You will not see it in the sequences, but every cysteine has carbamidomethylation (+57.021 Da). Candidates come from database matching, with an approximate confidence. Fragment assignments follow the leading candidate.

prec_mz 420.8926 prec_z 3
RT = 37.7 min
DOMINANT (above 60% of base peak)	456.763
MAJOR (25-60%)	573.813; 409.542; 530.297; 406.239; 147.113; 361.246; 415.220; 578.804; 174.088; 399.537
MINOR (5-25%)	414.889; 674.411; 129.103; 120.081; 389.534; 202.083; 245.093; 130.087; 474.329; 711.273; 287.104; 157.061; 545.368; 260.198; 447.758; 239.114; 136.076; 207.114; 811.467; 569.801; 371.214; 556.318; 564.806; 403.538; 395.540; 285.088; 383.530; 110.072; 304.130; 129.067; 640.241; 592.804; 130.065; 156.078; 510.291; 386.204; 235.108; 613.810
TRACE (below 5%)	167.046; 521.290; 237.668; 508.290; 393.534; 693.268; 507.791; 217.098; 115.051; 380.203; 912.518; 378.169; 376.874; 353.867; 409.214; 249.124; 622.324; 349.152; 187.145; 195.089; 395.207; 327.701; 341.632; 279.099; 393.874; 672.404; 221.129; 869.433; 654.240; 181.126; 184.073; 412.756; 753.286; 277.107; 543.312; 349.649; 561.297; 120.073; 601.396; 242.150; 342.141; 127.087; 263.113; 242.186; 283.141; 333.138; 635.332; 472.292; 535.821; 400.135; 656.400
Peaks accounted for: y1 +K 147.11, y2 +L 260.20, y3 +T 361.25, y3 2+ 181.13, y4 +L 474.33, y4 2+ 237.67, y5 +A 545.37, y6 +E 674.41, y7 +H 811.47, y7 2+ 406.24, y8 +T 912.52, y8 2+ 456.76, y9 2+ +F 530.30, y9 3+ 353.87, y10 2+ +S 573.81, b2 +NS 202.08, b3 +F 349.15, y1-H2O 129.10, y1-NH3 130.09, y2-H2O 242.19, y6-H2O 656.40, y8-H2O 2+ 447.76, y9-H2O 2+ 521.29, y10-H2O 2+ 564.81, b2-H2O 184.07, b6-H2O 2+ 349.65, a2 174.09, prec-H2O 3+ 414.89, prec-NH3 3+ 415.22, internal SF-CO 207.11, internal SF-H2O 217.10, internal FT-CO 221.13, internal SF 235.11, internal TH 239.11, internal FT 249.12, immonium H 110.07, immonium F 120.08
Ranked matches:
1. NSFTHEALTLK, secure
Modifications: none
Theoretical neutral mass: 1259.6510 Da
Share of listed intensity explained: 61%
Cleavages seen: 10 of 10
Protein: Signal recognition particle receptor subunit alpha (SRPRA, P08240)
Protein positions: 45-55

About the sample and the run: Sample organism: Homo sapiens. The peptide ions were fragmented by HCD.